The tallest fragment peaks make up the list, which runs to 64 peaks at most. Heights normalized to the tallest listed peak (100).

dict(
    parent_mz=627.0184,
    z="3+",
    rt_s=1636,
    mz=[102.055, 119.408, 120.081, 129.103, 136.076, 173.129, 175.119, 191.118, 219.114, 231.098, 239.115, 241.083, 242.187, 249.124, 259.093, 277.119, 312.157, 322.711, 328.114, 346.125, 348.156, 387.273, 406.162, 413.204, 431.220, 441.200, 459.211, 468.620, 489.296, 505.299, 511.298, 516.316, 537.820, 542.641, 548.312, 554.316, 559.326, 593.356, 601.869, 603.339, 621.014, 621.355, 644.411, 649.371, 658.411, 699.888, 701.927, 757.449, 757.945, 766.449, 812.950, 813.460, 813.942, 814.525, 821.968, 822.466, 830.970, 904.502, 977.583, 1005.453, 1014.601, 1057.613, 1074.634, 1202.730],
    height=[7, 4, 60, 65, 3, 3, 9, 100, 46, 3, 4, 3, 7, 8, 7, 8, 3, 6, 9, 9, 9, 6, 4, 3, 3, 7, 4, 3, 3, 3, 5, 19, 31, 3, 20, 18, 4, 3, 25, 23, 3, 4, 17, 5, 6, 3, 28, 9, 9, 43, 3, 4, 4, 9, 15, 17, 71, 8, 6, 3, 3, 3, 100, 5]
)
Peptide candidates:
1. AFEESLKPYGIKELVR (confidence 99%)
Formula: C87H139N21O25
Calculated monoisotopic mass: 1878.0251 Da
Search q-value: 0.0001
Protein match: Acetolactate synthase small subunit (SAMN02745219_01103, A0A1M6E5A2)
Order not fixed by the main ion series: G10-I11, L14-V15
Peak assignments:
  102.055 E immonium
  120.081 F immonium
  136.076 Y immonium
  175.119 y1
  191.118 a2
  219.114 b2
  231.098 EE-CO internal
  241.083 EE-H2O internal
  242.187 LK internal
  249.124 FE-CO internal
  259.093 EE internal
  277.119 FE internal
  322.711 y5++
  328.114 EES-H2O internal
  346.125 EES internal
  348.156 b3
  387.273 y3
  406.162 FEE internal
  459.211 EESL internal
  489.296 y8++
  511.298 y13+++
  516.316 y4
  537.820 y9++
  554.316 y14+++
  559.326 PYGIK internal
  593.356 y10-NH3++
  601.869 y10++
  603.339 y15+++
  621.014 precursor-H2O+++
  644.411 y5
  658.411 y11++
  701.927 y12++
  757.449 y13-H2O++
  757.945 y13-H2O++ isotope
  766.449 y13++
  814.525 y7
  821.968 y14-H2O++
  822.466 y14-H2O++ isotope
  830.970 y14++
  904.502 y15++
  977.583 y8
  1057.613 y9-NH3
  1074.634 y9
  1202.730 y10

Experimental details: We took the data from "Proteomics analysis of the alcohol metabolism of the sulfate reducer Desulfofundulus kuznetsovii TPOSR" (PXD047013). Material from Desulfofundulus sp. TPOSR was analysed. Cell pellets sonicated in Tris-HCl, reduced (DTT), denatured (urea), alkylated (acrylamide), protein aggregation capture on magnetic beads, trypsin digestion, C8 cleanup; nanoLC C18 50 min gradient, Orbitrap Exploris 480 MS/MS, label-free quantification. Recorded for this sample: strain: TPOSR (DSM 110707); genome: GCF_011393055.1; material: cells; treatment: lactate (20 mM) as electron donor; time: mid-exponential phase. The peptides result from digestion with trypsin. The mass spectrometer used was Orbitrap Exploris 480, with HCD as the fragmentation method.